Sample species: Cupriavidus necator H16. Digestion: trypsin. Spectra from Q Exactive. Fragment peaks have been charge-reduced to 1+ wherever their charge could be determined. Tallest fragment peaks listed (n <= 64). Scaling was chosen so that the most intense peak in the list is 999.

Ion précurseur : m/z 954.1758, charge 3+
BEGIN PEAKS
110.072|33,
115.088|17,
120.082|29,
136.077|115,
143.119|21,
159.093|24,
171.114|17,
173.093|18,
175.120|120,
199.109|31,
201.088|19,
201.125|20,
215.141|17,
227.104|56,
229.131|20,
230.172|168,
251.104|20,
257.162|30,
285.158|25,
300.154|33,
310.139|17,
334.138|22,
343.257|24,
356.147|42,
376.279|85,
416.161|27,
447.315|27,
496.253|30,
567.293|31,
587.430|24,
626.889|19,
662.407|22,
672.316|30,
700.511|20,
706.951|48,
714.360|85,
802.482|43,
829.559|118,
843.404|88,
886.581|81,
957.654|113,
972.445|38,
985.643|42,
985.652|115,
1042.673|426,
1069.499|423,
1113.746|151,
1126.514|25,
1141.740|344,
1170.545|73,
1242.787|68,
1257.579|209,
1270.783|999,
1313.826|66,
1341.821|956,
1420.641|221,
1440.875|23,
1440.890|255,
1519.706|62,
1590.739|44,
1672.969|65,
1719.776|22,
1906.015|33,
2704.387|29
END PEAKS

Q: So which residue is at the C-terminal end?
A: Arginine, written R.

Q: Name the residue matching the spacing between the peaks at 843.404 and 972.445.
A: Gap 129.041: glutamate (E), residue mass 129.043.

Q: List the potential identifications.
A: [TMT6plex]-K[TMT6plex]LEGVGVEAVYSTPEEFASYAR
Reliability: 99%

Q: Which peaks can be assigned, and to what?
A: 175.120 y1 | 496.253 y4 | 567.293 y5 | 714.360 y6 | 843.404 y7 | 972.445 y8 | 1069.499 y9 | 1170.545 y10 | 1257.579 y11 | 1420.641 y12 | 1519.706 y13 | 1590.739 y14 | 587.430 b1 | 700.511 b2 | 829.559 b3 | 886.581 b4 | 985.643 b5 | 1042.673 b6 | 1141.740 b7 | 1270.783 b8 | 1341.821 b9 | 1440.890 b10 | 802.482 b11 2+ | 229.131 y2-NH3 | 626.889 b8-H2O 2+ | 662.407 b9-H2O 2+ | 1672.969 b12-H2O | 957.654 a5 | 1113.746 a7 | 1242.787 a8 | 1313.826 a9 | 143.119 int. AV-CO | 171.114 int. AV | 173.093 int. EA-CO | 199.109 int. TP | 201.088 int. EA | 227.104 int. PE | 251.104 int. YS | 300.154 int. LEG | 356.147 int. PEE | 120.082 Imm-F | 136.077 Imm-Y | 230.172 cleaved tag